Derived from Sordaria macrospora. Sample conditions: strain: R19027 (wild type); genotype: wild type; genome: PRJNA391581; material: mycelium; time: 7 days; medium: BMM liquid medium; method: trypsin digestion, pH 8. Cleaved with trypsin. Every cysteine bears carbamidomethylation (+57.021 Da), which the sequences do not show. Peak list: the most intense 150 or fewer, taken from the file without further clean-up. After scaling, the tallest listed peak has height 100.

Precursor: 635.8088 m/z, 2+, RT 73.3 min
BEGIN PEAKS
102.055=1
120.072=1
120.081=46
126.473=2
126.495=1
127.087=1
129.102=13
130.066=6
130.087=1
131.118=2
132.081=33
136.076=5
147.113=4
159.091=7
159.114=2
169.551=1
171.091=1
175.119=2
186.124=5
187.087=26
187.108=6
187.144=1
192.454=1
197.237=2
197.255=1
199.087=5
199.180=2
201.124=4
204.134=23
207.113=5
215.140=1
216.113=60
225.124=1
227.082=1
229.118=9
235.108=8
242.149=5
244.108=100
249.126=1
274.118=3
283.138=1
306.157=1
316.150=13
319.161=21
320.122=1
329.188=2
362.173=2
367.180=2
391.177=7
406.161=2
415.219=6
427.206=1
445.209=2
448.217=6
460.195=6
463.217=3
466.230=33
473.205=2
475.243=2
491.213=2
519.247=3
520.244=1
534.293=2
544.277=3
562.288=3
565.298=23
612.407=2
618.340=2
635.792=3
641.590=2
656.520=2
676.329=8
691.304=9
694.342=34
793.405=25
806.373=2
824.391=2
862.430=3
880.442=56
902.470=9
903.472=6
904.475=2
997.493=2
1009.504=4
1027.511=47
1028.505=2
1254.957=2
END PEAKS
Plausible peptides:
* GWFSVEVFDGK [0.99]
Modified residues: none; Elemental formula: C61H83N13O17; Precursor error: +0.0 ppm; Observed mass: 1269.603 Da
Peak identities:
m/z 102.06: E immonium
m/z 120.08: F immonium
m/z 129.10: y1-H2O
m/z 130.09: y1-NH3
m/z 147.11: y1
m/z 159.09: W immonium
m/z 186.12: y2-H2O
m/z 187.11: y2-NH3
m/z 201.12: internal VE-CO
m/z 204.13: y2
m/z 207.11: internal FS-CO
m/z 216.11: a2
m/z 229.12: internal VE
m/z 235.11: internal FS
m/z 244.11: b2
m/z 316.15: internal SVE
m/z 319.16: y3
m/z 320.12: internal FDG
m/z 362.17: internal VFD
m/z 391.18: b3
m/z 415.22: internal SVEV
m/z 448.22: y4-H2O
m/z 460.20: b4-H2O
m/z 463.22: internal FSVE
m/z 466.23: y4
m/z 491.21: internal EVFD
m/z 565.30: y5
m/z 676.33: y6-H2O
m/z 694.34: y6
m/z 793.41: y7
m/z 862.43: y8-H2O
m/z 880.44: y8
m/z 1009.50: y9-H2O
m/z 1027.51: y9